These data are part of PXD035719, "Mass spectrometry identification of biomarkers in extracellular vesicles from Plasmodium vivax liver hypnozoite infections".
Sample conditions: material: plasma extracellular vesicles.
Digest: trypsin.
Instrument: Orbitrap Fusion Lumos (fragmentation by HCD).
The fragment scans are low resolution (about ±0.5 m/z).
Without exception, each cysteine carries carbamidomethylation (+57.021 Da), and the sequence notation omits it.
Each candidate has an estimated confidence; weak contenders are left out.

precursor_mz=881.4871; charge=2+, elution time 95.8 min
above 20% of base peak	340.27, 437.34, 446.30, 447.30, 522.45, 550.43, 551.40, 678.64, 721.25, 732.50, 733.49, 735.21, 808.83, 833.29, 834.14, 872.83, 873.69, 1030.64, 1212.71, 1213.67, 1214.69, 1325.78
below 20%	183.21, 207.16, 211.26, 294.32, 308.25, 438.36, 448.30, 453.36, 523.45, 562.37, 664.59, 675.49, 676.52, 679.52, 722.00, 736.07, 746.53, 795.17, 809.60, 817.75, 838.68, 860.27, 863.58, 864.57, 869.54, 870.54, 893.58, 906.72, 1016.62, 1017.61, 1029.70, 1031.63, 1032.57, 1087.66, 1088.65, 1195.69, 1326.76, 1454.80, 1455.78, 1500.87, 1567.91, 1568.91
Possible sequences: {"PPLELPVFHGPGNLFK": "secure"}
PTMs: none
Chemical formula: C86H128N20O20
Matched intensity: 62%
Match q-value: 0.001
Specificity: one end was not made by the enzyme
Assigned peaks: y2 (294.32), b3 (308.25), b4 (437.34), b4 iso1 (438.36), a5 (522.45), b5 (550.43), b5 iso1 (551.40), y6 (675.49), y6 iso1 (676.52), b13^2+ (678.64), y7 (732.50), y7 iso1 (733.49), b14^2+ (735.21), b7 (746.53), y15^2+ (833.29), y8 (869.54), y8 iso1 (870.54), p-H2O^2+ (872.83), b8 (893.58), y9 (1016.62), y9 iso1 (1017.61), b9 (1030.64), b9 iso1 (1031.63), b10 (1087.66), b10 iso1 (1088.65), y11-NH3 (1195.69), y11 (1212.71), y11 iso1 (1213.67), y12 (1325.78), y12 iso1 (1326.76), y13 (1454.80), y14 (1567.91), y14 iso1 (1568.91)